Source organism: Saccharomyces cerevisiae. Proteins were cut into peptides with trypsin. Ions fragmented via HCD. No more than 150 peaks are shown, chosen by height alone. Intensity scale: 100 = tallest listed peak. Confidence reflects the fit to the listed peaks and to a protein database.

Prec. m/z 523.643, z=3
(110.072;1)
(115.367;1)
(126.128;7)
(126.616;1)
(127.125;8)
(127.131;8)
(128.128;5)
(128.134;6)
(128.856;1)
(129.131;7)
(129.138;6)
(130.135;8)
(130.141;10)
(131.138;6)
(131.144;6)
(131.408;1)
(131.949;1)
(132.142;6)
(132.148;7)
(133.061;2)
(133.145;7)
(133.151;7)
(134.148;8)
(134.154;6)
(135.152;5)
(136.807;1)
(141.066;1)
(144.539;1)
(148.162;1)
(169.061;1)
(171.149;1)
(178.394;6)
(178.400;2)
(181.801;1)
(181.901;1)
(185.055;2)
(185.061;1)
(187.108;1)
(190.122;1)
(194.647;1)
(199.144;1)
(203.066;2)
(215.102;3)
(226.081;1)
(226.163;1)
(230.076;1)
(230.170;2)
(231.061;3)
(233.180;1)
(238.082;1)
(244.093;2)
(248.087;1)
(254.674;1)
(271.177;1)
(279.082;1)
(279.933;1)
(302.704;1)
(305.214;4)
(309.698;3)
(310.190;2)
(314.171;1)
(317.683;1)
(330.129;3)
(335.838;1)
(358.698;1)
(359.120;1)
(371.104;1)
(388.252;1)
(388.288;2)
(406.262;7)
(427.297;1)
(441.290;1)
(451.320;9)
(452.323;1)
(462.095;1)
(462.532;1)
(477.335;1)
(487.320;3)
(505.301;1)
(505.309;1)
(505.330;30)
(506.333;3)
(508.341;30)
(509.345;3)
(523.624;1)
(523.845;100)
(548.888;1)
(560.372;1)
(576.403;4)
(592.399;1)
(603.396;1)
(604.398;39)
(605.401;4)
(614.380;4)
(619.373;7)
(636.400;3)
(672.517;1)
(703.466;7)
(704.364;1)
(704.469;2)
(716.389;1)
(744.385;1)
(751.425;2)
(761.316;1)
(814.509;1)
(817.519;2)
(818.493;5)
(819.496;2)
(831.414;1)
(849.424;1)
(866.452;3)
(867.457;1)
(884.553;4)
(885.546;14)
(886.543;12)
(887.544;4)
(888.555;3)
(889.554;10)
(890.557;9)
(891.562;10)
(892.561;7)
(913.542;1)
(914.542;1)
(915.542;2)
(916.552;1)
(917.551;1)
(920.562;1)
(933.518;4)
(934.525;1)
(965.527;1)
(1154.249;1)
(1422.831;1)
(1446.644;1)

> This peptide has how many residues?
Peptide length = 9 residues.

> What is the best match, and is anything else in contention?
[TMTpro]-TVVVDDQGK[TMTpro] (confident, 99%)

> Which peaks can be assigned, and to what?
126.128	tag reporter
127.125	tag reporter
127.131	tag reporter
128.128	tag reporter
128.134	tag reporter
129.131	tag reporter
129.138	tag reporter
130.135	tag reporter
130.141	tag reporter
131.138	tag reporter
131.144	tag reporter
132.142	tag reporter
132.148	tag reporter
133.145	tag reporter
133.151	tag reporter
134.148	tag reporter
134.154	tag reporter
135.152	tag reporter
171.149	internal-VV-CO
187.108	internal-VD-CO
199.144	internal-VV
203.066	internal-DD-CO
215.102	internal-VD
226.163	y1++
231.061	internal-DD
244.093	internal-DQ
254.674	y2++
305.214	whole tag
310.190	y3-NH3++
314.171	internal-VVD
330.129	internal-VDD
359.120	internal-DDQ
406.262	b1
451.320	y1
452.323	y1 isotope
477.335	a2
487.320	b2-H2O
505.330	b2
506.333	b2 isotope
508.341	y2
509.345	y2 isotope
576.403	a3
604.398	b3
605.401	b3 isotope
619.373	y3-NH3
636.400	y3
703.466	b4
704.469	b4 isotope
751.425	y4
818.493	b5
819.496	b5 isotope
849.424	y5-NH3
866.452	y5
867.457	y5 isotope
933.518	b6
934.525	b6 isotope
965.527	y6